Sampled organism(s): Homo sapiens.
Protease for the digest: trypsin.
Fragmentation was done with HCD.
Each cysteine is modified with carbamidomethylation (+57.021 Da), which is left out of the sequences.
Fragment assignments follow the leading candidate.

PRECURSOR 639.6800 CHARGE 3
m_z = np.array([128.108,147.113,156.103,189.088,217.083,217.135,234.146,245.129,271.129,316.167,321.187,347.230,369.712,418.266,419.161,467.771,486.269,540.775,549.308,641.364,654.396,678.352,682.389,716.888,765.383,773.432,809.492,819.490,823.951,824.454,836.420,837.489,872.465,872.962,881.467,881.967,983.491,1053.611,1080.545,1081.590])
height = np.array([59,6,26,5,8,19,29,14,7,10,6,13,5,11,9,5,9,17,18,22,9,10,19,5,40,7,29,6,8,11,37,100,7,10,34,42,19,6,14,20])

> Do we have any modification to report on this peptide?
Yes, report acetylation on the N-terminus.

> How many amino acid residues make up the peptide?
Residue count: 17.

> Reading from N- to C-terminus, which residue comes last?
That is lysine (K).

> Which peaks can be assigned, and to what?
- 128.11: a1
- 147.11: y1
- 156.10: b1
- 189.09: int DT-CO
- 217.08: int DT
- 217.14: int PF-CO
- 234.15: y2
- 245.13: int PF
- 271.13: b2
- 316.17: int PFA
- 321.19: b5++
- 347.23: y3
- 369.71: b6++
- 418.27: y4
- 419.16: int ASEM
- 467.77: b8++
- 486.27: int DTLR
- 540.78: y10++
- 549.31: y5
- 641.36: b5
- 678.35: y6
- 716.89: y13++
- 765.38: y7
- 773.43: y14++
- 809.49: a7
- 823.95: y15++
- 824.45: y15++ 13C
- 836.42: y8
- 837.49: b7
- 872.47: y16-H2O++
- 872.96: y16-NH3++
- 881.47: y16++
- 881.97: y16++ 13C
- 983.49: y9
- 1080.55: y10

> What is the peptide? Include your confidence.
[+42.0106]-IDTLRPVPFASEMAISK (prob. 0.99)

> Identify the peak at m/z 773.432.
At m/z 773.432: y14++, corresponding to the last 14 residues (LRPVPFASEMAISK), charge 2+.